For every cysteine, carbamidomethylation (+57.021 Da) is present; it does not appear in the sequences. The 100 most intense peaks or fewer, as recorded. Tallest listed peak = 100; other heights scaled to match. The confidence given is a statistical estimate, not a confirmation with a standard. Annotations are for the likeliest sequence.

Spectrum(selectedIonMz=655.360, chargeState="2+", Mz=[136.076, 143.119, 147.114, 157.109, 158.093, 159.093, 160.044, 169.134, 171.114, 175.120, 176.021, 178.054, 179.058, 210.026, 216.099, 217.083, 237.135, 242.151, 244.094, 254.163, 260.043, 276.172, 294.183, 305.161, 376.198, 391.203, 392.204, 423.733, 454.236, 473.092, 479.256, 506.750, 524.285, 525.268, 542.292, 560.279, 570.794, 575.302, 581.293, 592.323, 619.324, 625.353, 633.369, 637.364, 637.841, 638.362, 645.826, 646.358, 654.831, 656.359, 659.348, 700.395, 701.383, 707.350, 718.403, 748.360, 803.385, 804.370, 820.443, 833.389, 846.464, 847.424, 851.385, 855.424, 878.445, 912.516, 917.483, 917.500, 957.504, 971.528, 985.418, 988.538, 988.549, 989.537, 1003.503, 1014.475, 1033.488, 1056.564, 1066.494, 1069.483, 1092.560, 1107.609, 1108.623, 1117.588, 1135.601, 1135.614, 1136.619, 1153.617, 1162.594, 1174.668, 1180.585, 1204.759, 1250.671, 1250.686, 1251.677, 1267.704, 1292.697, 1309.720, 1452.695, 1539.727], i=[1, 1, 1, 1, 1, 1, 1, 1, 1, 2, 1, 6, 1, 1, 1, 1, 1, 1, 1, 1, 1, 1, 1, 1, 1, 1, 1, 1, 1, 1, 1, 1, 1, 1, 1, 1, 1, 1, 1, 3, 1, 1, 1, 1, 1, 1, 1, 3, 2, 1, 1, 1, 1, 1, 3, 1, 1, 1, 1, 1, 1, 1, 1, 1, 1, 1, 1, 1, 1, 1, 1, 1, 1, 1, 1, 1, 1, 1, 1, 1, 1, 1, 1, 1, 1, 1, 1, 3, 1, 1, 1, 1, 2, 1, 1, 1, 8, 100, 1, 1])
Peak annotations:
ion	m/z
y1 +R	175.120
y5	592.323
y6 +D	707.350
y7 +L	820.443
y8 +H	957.504
y8^2	479.256
y9 +V	1056.564
y10 +P	1153.617
b2 +RP	254.163
b6	718.403
b7 +Q	846.464
b7^2	423.733
b8 +A	917.500
b9 +A	988.538
b10 +F	1135.601
y1-H2O	157.109
y1-NH3	158.093
y2-NH3	305.161
y3-NH3	376.198
y5-NH3	575.302
b2-NH3	237.135
b6-H2O	700.395
b6-NH3	701.383
b10-H2O	1117.588
a10	1107.609
p-H2O^2	646.358
p	1309.720
b9 iso1	989.537
Best match: RPVHLDQAAFR
Probability: 90%
Not ruled out: -
Modifications: none; Molecular formula: C58H92N20O15; Monoisotopic mass: 1308.7051 Da; Backbone bonds with an ion: 10 of 10; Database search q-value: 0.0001; Protein's organism: Homo sapiens; Order not fixed by the main ion series: none

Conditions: The sample analysed here came from Homo sapiens. The protease used was trypsin. Source instrument: Orbitrap Exploris 480. Fragments with a clear isotope pattern were recalculated as singly charged ions.